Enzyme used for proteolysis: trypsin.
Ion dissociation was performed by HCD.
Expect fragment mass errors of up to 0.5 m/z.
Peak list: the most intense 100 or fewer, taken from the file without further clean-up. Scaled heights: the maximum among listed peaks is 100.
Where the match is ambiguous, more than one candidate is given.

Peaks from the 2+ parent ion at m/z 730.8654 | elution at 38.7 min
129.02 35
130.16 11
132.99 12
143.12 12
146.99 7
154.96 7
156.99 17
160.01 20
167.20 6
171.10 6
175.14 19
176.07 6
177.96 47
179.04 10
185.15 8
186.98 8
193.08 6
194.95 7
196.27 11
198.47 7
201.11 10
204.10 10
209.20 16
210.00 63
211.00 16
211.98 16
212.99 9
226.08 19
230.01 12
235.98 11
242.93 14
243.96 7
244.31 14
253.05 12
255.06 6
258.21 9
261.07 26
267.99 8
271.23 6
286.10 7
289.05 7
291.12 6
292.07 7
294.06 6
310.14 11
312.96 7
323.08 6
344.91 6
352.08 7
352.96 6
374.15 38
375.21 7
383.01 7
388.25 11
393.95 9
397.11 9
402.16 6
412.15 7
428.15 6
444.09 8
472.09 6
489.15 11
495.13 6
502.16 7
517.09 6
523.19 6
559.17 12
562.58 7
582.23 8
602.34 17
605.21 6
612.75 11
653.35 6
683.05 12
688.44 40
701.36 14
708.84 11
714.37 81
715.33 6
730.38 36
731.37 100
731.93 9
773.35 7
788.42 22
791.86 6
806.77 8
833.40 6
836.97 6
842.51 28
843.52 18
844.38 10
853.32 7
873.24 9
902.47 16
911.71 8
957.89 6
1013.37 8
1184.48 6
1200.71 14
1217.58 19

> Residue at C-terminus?
Lysine, K.

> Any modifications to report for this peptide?
No, none.

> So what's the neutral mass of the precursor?
The neutral mass is 1459.716 Da, from (m/z − 1.00728) × 2.

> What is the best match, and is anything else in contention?
DKGEENSVIDLGGK
Reliability: 0.99

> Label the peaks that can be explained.
y1-H2O: 129.02
y1: 146.99
y2: 204.10
b2-H2O: 226.08
y3: 261.07
y4: 374.15
y4 13C: 375.21
a4: 402.16
b4-H2O: 412.15
y5: 489.15
b5: 559.17
y6: 602.34
y7: 701.36
y8: 788.42
y9: 902.47
y12: 1217.58

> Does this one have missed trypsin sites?
Cleavage did not occur after K2; the total is 1.

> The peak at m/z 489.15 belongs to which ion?
Assignment for m/z 489.15: y5, i.e. the last 5 residues (DLGGK), charge 1+.

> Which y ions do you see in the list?
y1, y2, y3, y4, y5, y6, y7, y8, y9 and y12.